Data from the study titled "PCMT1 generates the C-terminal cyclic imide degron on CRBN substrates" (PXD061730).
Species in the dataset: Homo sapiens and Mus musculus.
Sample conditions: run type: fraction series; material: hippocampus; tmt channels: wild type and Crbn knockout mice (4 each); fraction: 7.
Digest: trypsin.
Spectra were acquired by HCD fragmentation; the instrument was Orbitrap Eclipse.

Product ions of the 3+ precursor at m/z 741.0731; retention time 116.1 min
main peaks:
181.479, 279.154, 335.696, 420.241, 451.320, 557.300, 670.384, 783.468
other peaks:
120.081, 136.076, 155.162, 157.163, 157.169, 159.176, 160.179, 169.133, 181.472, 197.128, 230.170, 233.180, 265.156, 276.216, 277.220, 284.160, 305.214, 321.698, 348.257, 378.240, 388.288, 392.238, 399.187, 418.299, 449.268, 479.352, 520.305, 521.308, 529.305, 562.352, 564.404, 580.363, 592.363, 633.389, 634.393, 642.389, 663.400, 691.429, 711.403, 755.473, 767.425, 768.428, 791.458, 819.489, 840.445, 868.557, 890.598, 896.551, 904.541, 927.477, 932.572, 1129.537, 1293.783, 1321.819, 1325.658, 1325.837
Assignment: (tmtpro)-DHLLIPVSN(deam)SEMEK(tmtpro), 98%
PTMs: a TMTpro tag on the N-terminus, deamidation on N9 and a TMTpro tag on K14; Calculated monoisotopic mass: 2220.1957 Da; Backbone bonds with an ion: 11 of 13; Organism: Mus musculus; Observed mass: 2220.197 Da
Ions assigned: y1 +K(tmtpro) at 451.320; y2 +E at 580.363; y3 +M at 711.403; y4 +E at 840.445; y5 +S at 927.477; y7 +SN(deam) at 1129.537; y9 +PV at 1325.658; b1 +(tmtpro)-D at 420.241; b2 +H at 557.300; b2^2 at 279.154; b3 +L at 670.384; b3^2 at 335.696; b4 +L at 783.468; b4^2 at 392.238; b5 +I at 896.551; y2-H2O at 562.352; a2 at 529.305; a3 at 642.389; a4 at 755.473; a5 at 868.557; internal-PV-CO at 169.133; internal-PV at 197.128; internal-PVS at 284.160; internal-PVSN(deam) at 399.187; intact tag at 305.214